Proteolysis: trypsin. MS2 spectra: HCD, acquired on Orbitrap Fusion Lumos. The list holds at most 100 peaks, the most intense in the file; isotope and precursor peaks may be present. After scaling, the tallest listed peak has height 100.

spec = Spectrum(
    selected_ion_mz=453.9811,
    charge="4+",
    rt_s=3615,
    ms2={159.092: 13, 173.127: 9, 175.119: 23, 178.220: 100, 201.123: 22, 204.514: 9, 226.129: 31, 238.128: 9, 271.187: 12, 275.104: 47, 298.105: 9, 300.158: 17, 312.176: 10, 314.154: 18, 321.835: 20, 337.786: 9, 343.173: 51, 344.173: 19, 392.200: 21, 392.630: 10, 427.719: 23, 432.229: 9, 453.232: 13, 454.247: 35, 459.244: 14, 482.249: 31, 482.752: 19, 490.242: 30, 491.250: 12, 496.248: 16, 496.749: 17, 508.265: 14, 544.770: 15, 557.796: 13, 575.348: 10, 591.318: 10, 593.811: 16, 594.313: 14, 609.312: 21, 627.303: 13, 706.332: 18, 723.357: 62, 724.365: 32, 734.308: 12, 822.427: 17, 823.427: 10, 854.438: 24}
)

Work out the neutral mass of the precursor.
The m/z less the proton mass (1.00728), all multiplied by 4, is 1811.895 Da.

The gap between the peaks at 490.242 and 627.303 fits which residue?
Subtraction gives 137.061, which matches the residue mass of histidine (H) (137.059).

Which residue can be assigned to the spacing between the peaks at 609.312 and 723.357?
A difference of 114.045 is observed; it matches asparagine (N), residue mass 114.043.

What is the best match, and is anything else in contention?
#1 RADFHVGAHVNTFWR [99%]

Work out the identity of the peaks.
immonium W 159.092, y1 175.119, b5++ 314.154, b3 343.173, b7++ 392.200, b8++ 427.719, b4 490.242, b4 iso1 491.250, b9++ 496.248, b9++ iso1 496.749, y3 508.265, y10++ 593.811, y10++ iso1 594.313, y4 609.312, b5 627.303, y5-NH3 706.332, y5 723.357, y5 iso1 724.365, y6 822.427, y6 iso1 823.427, b8 854.438

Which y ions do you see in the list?
y1, y3, y4, y5, y6 and y10.